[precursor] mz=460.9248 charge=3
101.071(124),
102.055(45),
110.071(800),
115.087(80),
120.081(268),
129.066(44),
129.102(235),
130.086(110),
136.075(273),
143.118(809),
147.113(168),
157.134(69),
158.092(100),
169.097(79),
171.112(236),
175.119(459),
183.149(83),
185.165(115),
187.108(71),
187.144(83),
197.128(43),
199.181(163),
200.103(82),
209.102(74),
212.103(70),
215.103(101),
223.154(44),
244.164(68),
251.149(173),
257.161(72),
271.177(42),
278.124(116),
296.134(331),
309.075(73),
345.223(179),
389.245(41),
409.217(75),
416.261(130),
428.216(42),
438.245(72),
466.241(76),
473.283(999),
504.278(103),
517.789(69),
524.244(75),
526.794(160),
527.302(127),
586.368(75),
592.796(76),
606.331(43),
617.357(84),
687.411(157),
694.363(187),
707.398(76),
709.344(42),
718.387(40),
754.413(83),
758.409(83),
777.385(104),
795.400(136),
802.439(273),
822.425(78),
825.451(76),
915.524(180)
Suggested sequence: AVSAHLDTIGAAVR (0.99)
Mods: none
Calculated mass: 1379.7521 Da
Error: +0.3 ppm
Matched intensity: 65%
Bond coverage: 10 of 13
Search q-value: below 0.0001
Measured neutral mass: 1379.753 Da
Identified fragments:
- 473.283: y(5)
- 143.118: a(2)
- 110.071: imm(H)
- 175.119: y(1)
- 296.134: int. SAH
- 802.439: y(8)
- 171.112: b(2)
- 915.524: y(9)
- 345.223: y(3)
- 251.149: int. HL
- 526.794: y(10)(2+)
- 687.411: y(7)
- 795.400: b(8)
- 416.261: y(4)
- 101.071: int. GA-28
- 278.124: int. SAH-18
- 777.385: b(8)-18
- 158.092: y(1)-17
- 200.103: int. GAA
- 169.097: int. VS-18
- 466.241: b(5)
- 409.217: int. SAHL
- 586.368: y(6)
- 209.102: int. AH
- 438.245: a(5)
- 257.161: y(2)-17
- 187.108: int. VS
- 517.789: y(10)-18(2+)
- 129.066: int. GA
- 223.154: int. HL-28

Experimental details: Proteolytic enzyme: trypsin. Instrument | Q Exactive.